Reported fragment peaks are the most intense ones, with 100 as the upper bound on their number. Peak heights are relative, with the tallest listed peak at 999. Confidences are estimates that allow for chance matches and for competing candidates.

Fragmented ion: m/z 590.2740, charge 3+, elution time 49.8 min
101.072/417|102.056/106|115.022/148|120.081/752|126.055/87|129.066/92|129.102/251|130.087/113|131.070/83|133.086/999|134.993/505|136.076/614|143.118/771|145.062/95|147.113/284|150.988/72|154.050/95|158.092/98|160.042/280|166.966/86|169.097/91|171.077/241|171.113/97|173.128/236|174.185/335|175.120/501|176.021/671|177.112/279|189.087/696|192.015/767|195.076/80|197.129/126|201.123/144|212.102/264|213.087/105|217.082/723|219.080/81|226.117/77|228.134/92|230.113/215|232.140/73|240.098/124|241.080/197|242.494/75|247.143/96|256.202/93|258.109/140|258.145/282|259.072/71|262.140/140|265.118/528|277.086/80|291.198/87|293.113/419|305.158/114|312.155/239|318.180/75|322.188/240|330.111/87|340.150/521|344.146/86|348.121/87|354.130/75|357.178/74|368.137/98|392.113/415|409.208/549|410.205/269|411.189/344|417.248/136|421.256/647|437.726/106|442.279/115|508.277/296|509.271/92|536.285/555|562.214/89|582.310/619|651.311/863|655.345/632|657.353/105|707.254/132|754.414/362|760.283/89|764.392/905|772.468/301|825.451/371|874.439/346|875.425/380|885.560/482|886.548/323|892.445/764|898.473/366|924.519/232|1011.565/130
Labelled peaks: 101.072: imm Q | 102.056: imm E | 120.081: imm F | 158.092: y1-NH3 | 175.120: y1 | 189.087: a2 | 217.082: b2 | 305.158: y2-NH3 | 322.188: y2 | 330.111: int(EM[Oxidation]A-H2O) | 344.146: int(EVD) | 348.121: int(EM[Oxidation]A) | 357.178: int(QLD) | 392.113: int(DEM[Oxidation]) | 421.256: y3 | 437.726: y7-H2O²⁺ | 536.285: y4 | 651.311: y5 | 707.254: b6 | 760.283: b7-H2O | 764.392: y6 | 874.439: y7-H2O | 875.425: y7-NH3 | 892.445: y7
Candidate peptides:
1. SEVDEM[Oxidation]AVQLDDVFR, very high, 99%
Modified residues: oxidation on M6; Molecular formula: C74H117N19O29S; Calculated mass: 1767.7985 Da; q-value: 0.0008; Order not shown by the fragments: S1-E2, V3-M6, A7-V8

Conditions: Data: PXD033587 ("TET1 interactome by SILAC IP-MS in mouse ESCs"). Sampled organism(s): Mus musculus. Conditions of this sample: material: embryonic stem cells; silac mix: Tet1 FLAG IP (light) vs empty vector IP (heavy). Cleavage enzyme: trypsin. The measurements used LTQ Orbitrap Velos as the mass spectrometer and HCD for fragmentation.